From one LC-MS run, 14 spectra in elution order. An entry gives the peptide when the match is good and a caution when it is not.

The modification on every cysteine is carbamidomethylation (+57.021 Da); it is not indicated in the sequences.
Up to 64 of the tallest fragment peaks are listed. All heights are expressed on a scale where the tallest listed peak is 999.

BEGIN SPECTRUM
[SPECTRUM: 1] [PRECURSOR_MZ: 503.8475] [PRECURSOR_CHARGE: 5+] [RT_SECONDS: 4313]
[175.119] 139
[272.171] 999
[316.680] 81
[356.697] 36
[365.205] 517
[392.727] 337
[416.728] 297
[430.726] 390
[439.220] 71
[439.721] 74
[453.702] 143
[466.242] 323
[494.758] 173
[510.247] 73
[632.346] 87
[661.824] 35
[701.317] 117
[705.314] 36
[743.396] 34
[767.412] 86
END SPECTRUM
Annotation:
175.119  y(1)
272.171  y(2)
453.702  b(8)^2
466.242  int(VQTH)
510.247  b(9)^2
661.824  b(12)^2
Shortlist:
  KHTSDEAHIFVGVQTHPENDPR selected as M+1 0.60
Measured neutral mass: 2514.201 Da (M+1 peak)

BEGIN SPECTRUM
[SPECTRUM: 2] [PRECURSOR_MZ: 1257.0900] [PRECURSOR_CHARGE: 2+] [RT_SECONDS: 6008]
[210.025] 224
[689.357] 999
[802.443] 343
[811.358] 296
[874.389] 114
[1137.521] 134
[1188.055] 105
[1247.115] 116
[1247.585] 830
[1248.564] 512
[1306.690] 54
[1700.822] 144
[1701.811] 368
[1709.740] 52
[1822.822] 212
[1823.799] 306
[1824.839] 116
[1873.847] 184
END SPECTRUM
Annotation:
689.357  y(7)
802.443  y(8)
811.358  b(8)
1247.585  precursor-17^2
1306.690  y(13)
1700.822  y(16)
1709.740  b(16)
1822.822  b(17)
Shortlist:
  HTSEALGDYCAGPNHVLPTSGTAR selected as M+2 0.60
Measured neutral mass: 2512.165 Da (M+2 peak)

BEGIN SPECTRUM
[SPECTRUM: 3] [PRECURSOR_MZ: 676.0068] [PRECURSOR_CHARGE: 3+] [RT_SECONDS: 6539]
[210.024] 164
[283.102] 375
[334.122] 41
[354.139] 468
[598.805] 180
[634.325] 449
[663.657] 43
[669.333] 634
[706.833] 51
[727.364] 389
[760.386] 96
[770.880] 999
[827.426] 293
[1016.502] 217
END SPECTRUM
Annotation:
283.102  b(3)-17
354.139  b(4)-17
598.805  y(12)^2
634.325  y(13)^2
669.333  precursor-18^3
727.364  y(14)^2
770.880  y(15)^2
827.426  y(16)^2
Shortlist:
  QGNALSWATSGGSGFRGSRK selected as M+2 0.85
Explained intensity: 86%
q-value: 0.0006
Protein match: Small ribosomal subunit protein uS11 (rpsK, P59374)
Protein positions: 38-57
Measured neutral mass: 2024.999 Da (M+2 peak)

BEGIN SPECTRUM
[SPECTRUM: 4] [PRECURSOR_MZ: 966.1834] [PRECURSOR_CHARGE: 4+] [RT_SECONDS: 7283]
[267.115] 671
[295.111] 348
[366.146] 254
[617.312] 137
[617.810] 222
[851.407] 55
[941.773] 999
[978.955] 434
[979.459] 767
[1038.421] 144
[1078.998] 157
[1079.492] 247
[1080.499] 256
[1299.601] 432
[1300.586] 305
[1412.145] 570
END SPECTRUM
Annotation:
267.115  a(2)
295.111  b(2)
366.146  b(3)
851.407  y(7)
941.773  y(26)^3
978.955  y(17)^2
979.459  y(17)^2 M+1
1038.421  b(9)
1078.998  y(19)^2
1079.492  y(19)^2 M+1
1299.601  y(24)^2
1412.145  y(26)^2
Shortlist:
  MYAEQSAEQPQGGAQQAEPEAKHDDVVDAEFEEVK selected as M+1 0.60
Measured neutral mass: 3860.704 Da (M+1 peak)

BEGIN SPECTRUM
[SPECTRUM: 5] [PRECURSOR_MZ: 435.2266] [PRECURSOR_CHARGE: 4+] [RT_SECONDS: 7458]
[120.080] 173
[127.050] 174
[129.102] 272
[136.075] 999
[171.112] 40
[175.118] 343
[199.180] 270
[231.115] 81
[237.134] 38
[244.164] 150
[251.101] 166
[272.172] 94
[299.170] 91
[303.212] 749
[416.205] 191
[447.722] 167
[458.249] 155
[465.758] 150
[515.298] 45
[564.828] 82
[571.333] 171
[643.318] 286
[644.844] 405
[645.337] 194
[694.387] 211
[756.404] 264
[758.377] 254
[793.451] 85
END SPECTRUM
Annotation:
136.075  imm(Y)
171.112  b(2)
175.118  y(1)
237.134  int(VH)
303.212  y(2)
465.758  y(7)^2
515.298  y(8)^2
564.828  y(9)^2
644.844  y(10)^2
694.387  y(5)
793.451  y(6)
Shortlist:
  IGDYCVVHVYLDKR selected as M+1 0.95
Explained intensity: 50%
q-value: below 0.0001
Protein match: S1 motif domain-containing protein (PP_4563, Q88EA3)
Protein positions: 111-124
Measured neutral mass: 1736.877 Da (M+1 peak)

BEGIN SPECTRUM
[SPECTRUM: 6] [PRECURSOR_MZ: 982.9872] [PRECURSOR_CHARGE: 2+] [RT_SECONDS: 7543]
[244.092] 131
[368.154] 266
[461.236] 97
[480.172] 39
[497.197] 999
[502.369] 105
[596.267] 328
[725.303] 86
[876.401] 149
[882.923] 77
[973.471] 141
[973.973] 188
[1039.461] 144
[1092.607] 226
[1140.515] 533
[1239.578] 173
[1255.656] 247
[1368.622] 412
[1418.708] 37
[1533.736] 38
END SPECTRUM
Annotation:
502.369  y(4)
973.471  precursor-18^2
973.973  precursor-17^2
1092.607  y(9)
1255.656  y(10)
1418.708  y(11)
1533.736  y(12)
Shortlist:
  LSTEDYYNFVDDKKVK selected as M+1 0.90
Explained intensity: 22%
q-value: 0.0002
Protein match: Nucleoprotein/polynucleotide-associated enzyme (PP_1658, Q88MB6)
Protein positions: 92-107
Measured neutral mass: 1963.960 Da (M+1 peak)

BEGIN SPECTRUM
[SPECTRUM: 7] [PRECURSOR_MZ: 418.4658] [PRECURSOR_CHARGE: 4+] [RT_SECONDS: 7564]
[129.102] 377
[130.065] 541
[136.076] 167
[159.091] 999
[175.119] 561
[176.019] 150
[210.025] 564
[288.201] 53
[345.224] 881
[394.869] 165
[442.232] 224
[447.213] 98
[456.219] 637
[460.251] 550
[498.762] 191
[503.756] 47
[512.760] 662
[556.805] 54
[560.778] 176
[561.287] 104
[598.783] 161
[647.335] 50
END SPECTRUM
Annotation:
159.091  imm(W)
175.119  y(1)
288.201  y(2)
345.224  y(3)
447.213  b(7)-18^2
456.219  b(7)^2
460.251  y(4)
503.756  b(8)-18^2
512.760  b(8)^2
Shortlist:
  ERNPERELWDGLR selected as M+1 0.99
Explained intensity: 61%
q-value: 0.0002
Protein match: Xaa-Pro aminopeptidase (pepP, Q88CI1)
Protein positions: 80-92
Measured neutral mass: 1669.834 Da (M+1 peak)

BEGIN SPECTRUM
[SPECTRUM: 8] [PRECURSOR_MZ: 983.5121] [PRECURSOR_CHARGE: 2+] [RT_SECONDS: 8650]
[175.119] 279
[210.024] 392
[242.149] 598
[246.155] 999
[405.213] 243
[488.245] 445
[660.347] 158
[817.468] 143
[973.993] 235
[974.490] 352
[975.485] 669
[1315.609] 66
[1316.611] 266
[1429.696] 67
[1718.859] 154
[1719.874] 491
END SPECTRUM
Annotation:
175.119  y(1)
242.149  b(3)
246.155  y(2)
973.993  precursor-17^2
974.490  precursor-17^2 M+1
975.485  y(8)
1718.859  b(16)
1719.874  b(16) M+1
Shortlist:
  AIGVTYLVGDSEERVEAR selected as M+2 0.90
Explained intensity: 68%
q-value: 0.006
Protein match: Oxygen-dependent choline dehydrogenase (betA, Q88CW6)
Protein positions: 234-251
Measured neutral mass: 1965.010 Da (M+2 peak)

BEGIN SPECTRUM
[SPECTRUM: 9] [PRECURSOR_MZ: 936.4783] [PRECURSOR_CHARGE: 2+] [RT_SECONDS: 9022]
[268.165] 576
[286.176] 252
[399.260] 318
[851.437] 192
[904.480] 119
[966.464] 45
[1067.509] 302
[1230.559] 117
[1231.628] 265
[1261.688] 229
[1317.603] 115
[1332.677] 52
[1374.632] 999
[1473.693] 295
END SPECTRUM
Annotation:
268.165  b(3)-18
286.176  b(3)
399.260  b(4)
851.437  y(8)
966.464  y(9)
1067.509  y(10)
1317.603  y(12)
1374.632  y(13)
1473.693  y(14)
Shortlist:
  ATLLVGSYTDGASQGIYR 0.90
Explained intensity: 80%
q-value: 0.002
Protein match: L-alpha-hydroxyglutaric acid gamma-lactonase (ppgL, Q88LB4)
Protein positions: 23-40
Measured neutral mass: 1870.942 Da
Peptide ends: one end was not made by the enzyme

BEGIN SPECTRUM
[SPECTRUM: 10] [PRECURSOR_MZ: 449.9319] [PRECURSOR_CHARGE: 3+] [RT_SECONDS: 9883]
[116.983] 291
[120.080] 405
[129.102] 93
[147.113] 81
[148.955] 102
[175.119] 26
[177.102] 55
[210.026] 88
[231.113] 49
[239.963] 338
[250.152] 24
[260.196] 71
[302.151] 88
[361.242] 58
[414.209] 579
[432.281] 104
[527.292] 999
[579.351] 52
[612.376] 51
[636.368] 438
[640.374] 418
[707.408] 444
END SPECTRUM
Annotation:
120.080  imm(F)
129.102  y(1)-18
147.113  y(1)
260.196  y(2)
361.242  y(3)
414.209  b(4)
432.281  y(4)
527.292  b(5)
579.351  y(5)
636.368  y(6)
640.374  b(6)
707.408  y(7)
Shortlist:
  ARADLLAGFATLK selected as M+1 0.99
Explained intensity: 77%
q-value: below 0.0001
Protein match: Glutathione S-transferase (Pput_0205, P82998)
Protein positions: 125-137
Measured neutral mass: 1346.774 Da (M+1 peak)

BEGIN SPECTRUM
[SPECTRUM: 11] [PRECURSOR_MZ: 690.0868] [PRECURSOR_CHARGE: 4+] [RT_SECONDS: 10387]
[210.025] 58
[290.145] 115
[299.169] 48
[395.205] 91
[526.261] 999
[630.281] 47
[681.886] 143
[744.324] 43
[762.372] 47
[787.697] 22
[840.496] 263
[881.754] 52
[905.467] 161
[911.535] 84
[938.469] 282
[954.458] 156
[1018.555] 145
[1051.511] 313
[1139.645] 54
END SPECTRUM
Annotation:
299.169  b(3)
395.205  y(3)
881.754  y(23)^3
905.467  b(8)
938.469  y(8)
Shortlist:
  IGQVLQEHCLMLDGSHPLAFDYGR selected as M+1 0.60
Measured neutral mass: 2756.318 Da (M+1 peak)

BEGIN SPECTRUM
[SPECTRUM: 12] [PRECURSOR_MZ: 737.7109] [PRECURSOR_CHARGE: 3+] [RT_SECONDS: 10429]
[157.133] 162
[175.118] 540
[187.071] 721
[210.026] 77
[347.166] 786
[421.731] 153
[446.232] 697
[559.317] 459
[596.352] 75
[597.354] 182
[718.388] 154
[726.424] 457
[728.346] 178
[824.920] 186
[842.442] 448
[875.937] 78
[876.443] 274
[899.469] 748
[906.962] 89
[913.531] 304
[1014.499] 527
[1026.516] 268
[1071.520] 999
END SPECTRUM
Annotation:
157.133  a(2)
175.118  y(1)
347.166  y(3)
421.731  y(7)^2
446.232  y(4)
559.317  y(5)
842.442  y(7)
899.469  y(8)
1014.499  y(9)
1026.516  b(9)
1071.520  y(10)
Shortlist:
  ALKQDLQNDLGDGPWLVGDR selected as M+1 0.90
Explained intensity: 68%
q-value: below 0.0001
Protein match: Transcriptional regulator, RpiR family (PP_3592, Q88GX5)
Protein positions: 84-103
Measured neutral mass: 2210.111 Da (M+1 peak)

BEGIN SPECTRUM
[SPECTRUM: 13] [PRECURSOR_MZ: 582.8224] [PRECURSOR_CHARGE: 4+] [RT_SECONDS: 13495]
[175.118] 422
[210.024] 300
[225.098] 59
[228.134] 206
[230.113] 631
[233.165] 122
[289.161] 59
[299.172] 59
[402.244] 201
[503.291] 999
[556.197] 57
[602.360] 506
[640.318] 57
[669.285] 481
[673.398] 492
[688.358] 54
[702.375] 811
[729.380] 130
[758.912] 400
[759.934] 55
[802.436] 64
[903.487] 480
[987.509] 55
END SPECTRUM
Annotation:
175.118  y(1)
228.134  int(LN)
289.161  y(2)
299.172  int(LNA)
402.244  y(3)
503.291  y(4)
602.360  y(5)
673.398  y(6)
729.380  b(7)
802.436  y(7)
903.487  y(8)
Shortlist:
  VGKLTDDPSVLNAITEAVTLNR selected as M+2 0.90
Explained intensity: 54%
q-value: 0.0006
Protein match: Response regulator/TPR domain protein (PP_0768, Q88PT0)
Protein positions: 429-450
Measured neutral mass: 2327.260 Da (M+2 peak)

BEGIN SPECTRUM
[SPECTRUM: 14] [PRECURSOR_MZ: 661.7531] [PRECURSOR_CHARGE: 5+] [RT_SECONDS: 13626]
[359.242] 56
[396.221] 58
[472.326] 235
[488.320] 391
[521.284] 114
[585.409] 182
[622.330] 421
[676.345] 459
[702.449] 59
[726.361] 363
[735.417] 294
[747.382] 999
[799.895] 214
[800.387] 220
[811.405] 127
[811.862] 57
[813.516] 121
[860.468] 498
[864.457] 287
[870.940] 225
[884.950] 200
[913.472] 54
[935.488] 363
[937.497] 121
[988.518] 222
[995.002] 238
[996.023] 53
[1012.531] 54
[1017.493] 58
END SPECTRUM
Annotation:
488.320  y(4)
702.449  y(6)
811.405  b(16)^2
884.950  b(17)^2
988.518  b(9)
995.002  b(19)^2
Shortlist:
  NALDKLEGFASLHGPAFYGLPANTDTITLVR selected as M+3 0.60
Measured neutral mass: 3303.729 Da (M+3 peak)

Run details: Sample: Pseudomonas putida KT2440. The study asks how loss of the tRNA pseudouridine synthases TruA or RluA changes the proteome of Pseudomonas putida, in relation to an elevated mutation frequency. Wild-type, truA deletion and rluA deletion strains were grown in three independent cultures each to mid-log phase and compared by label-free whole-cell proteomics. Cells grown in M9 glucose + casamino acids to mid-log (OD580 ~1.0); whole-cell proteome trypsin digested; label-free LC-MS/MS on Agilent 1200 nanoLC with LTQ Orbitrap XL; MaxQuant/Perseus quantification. Sample details: strain: PaW85 (KT2440 isogenic); material: whole cells; genotype: rluA deletion; medium: M9 glucose + casamino acids; time: mid-log phase. The proteins underwent trypsin digestion. The peptides were measured on LTQ Orbitrap XL.